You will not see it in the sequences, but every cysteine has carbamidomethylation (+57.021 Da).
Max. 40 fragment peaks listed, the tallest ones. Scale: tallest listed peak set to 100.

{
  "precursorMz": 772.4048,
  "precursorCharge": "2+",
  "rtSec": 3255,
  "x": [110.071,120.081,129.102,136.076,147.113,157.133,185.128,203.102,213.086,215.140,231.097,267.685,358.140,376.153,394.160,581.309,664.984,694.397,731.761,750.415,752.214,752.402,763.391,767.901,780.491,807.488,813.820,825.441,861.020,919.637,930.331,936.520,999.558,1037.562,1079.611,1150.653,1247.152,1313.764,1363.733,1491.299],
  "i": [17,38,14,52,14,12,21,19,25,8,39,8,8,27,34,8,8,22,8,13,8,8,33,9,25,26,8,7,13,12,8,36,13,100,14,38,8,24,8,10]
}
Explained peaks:
y1 +K 147.113
y4 +DRY 581.309
y5 +I 694.397
y6 +L 807.488
y7 +E 936.520
y8 +T 1037.562
y9 +L 1150.653
b2 +[+42.0106]-TS 231.097
b3 +Y 394.160
y1-H2O 129.102
b2-H2O 213.086
b3-H2O 376.153
a2 203.102
prec-H2O++ 763.391
internal LT 215.140
Imm-Y 136.076
Hits:
#1 [+42.0106]-TSYLTELIDRYK, very strong
PTMs: acetylation on the N-terminus
Precursor error: +1.3 ppm
Intensity explained: 62%
From protein: Serine/threonine-protein kinase 24 (STK24, Q9Y6E0)
Location: 293-304
Organism: Homo sapiens
Observed mass: 1542.795 Da

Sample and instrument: The sample was taken from Homo sapiens. The protease here was trypsin. The fragmentation method was HCD.